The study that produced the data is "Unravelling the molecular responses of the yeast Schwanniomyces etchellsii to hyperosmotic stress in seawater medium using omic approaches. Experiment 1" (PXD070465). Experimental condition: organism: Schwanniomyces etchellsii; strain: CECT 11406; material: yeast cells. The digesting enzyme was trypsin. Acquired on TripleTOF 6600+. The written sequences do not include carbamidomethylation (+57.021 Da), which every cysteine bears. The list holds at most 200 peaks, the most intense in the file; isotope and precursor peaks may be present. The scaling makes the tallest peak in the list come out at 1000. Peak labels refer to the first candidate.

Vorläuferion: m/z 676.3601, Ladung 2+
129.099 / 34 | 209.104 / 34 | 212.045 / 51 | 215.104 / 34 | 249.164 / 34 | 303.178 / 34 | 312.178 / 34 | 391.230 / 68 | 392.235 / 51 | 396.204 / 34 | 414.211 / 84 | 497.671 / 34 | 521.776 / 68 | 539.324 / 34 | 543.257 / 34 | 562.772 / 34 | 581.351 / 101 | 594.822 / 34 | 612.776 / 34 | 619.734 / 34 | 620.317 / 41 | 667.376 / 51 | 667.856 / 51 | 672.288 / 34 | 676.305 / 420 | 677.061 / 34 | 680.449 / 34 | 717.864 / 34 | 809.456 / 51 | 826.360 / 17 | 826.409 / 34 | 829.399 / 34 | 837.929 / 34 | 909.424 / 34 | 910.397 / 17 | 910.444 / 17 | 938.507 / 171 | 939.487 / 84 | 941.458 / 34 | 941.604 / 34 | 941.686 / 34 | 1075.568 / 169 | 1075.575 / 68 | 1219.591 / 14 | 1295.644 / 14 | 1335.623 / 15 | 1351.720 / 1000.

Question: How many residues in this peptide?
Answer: 11 residues long.

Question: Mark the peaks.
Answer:
mz,ion
938.507,y8
1075.568,y9
581.351,y5
414.211,b3
667.856,precursor-NH3^2
809.456,y7
249.164,a2
312.178,y2
396.204,b3-H2O
543.257,b4
594.822,y10^2
672.288,b5
941.458,b8

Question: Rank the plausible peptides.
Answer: {"YLHEEVGIVHR": "near certain, 99%"}

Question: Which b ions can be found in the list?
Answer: b3, b4, b5 and b8.